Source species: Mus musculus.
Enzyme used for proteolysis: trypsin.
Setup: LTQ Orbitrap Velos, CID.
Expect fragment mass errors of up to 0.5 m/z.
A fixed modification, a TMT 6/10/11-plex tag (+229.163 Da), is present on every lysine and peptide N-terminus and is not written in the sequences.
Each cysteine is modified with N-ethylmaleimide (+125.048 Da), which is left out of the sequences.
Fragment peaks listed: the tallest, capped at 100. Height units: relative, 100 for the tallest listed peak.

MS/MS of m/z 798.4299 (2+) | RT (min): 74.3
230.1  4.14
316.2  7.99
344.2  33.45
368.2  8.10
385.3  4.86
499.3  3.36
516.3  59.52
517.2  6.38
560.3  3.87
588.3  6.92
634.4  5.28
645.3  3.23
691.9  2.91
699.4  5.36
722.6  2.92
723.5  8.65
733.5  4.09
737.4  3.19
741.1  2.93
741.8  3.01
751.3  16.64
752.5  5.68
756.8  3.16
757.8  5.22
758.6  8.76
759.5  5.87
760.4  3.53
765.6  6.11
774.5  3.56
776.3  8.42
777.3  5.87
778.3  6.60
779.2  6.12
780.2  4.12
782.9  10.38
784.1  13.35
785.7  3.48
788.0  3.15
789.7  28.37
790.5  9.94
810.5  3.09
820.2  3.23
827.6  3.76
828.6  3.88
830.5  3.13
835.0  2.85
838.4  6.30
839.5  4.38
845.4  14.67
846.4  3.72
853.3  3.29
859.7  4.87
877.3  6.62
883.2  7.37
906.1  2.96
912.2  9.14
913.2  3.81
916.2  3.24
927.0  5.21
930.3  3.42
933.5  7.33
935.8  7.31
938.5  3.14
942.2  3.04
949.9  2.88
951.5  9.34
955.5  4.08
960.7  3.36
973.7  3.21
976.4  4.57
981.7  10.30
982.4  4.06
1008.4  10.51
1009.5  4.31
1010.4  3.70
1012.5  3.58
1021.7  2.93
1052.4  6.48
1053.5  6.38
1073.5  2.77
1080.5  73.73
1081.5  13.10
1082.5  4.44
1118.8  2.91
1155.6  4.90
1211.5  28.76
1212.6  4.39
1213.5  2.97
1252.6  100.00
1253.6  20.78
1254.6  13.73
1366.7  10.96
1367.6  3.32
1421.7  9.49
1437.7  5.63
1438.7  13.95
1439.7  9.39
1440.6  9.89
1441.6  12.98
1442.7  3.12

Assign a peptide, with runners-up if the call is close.
NPFYSLEMPIR (very high)

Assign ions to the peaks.
y3: 385.3
y4: 516.3
y5: 645.3
y7: 845.4
y8: 1008.4
y9: 1155.6
y10: 1252.6
b1: 344.2
b3: 588.3
b4: 751.3
b5: 838.4
b6: 951.5
b7: 1080.5
b8: 1211.5
b10: 1421.7
y3-NH3: 368.2
y4-NH3: 499.3
b6-H2O: 933.5
a1: 316.2
a3: 560.3
a4: 723.5
parent-H2O²⁺: 789.7
y4 isotope: 517.2
b4 isotope: 752.5
b5 isotope: 839.5
y7 isotope: 846.4
y8 isotope: 1009.5
b7 isotope: 1081.5
b8 isotope: 1212.6
y10 isotope: 1253.6

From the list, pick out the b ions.
b1, b3, b4, b5, b6, b7, b8 and b10.